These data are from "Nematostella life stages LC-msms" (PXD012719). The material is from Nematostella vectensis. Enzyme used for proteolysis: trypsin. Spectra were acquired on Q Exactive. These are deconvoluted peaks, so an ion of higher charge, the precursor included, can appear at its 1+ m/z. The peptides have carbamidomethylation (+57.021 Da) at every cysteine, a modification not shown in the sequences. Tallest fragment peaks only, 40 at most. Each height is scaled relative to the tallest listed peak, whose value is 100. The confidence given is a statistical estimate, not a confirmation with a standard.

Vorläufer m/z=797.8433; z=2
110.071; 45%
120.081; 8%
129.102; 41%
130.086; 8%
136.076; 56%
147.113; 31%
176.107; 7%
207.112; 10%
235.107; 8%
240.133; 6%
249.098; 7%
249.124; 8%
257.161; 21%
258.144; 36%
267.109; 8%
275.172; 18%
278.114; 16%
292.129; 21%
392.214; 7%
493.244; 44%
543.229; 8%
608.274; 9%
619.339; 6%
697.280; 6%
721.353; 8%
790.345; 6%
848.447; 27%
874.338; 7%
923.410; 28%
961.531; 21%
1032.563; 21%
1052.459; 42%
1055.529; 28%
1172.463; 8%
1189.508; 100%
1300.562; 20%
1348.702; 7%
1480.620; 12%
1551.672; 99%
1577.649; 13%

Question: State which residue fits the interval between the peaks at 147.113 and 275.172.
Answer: Between the peaks lies a gap of 128.059, matching glutamine (Q), for which the residue mass is 128.059.

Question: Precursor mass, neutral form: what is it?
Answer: In daltons, 1593.672, from (m/z − 1.00728) × 2.

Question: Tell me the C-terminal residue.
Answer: Lysine [K].

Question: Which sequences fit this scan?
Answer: (+43.01)-AYQHESDLDSMQK
Confidence: 85%
Alternatives: other, probability 15%

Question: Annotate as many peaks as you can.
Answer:
- y10, 1189.508
- immonium Y, 136.076
- immonium H, 110.071
- y4, 493.244
- y9, 1052.459
- y1-H2O, 129.102
- y2-NH3, 258.144
- y1, 147.113
- y8, 923.410
- int. YQ, 292.129
- y2-H2O, 257.161
- y11-NH3, 1300.562
- y2, 275.172
- b2, 278.114
- y12, 1480.620
- y5, 608.274
- b10-NH3, 1172.463
- y1-NH3, 130.086
- y6, 721.353
- int. HE, 267.109
- b4, 543.229
- b7, 874.338
- int. HE-H2O, 249.098

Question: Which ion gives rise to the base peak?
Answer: The peak at m/z 1189.508 is the ion y10, which here means the last 10 residues (HESDLDSMQK), charge 1+.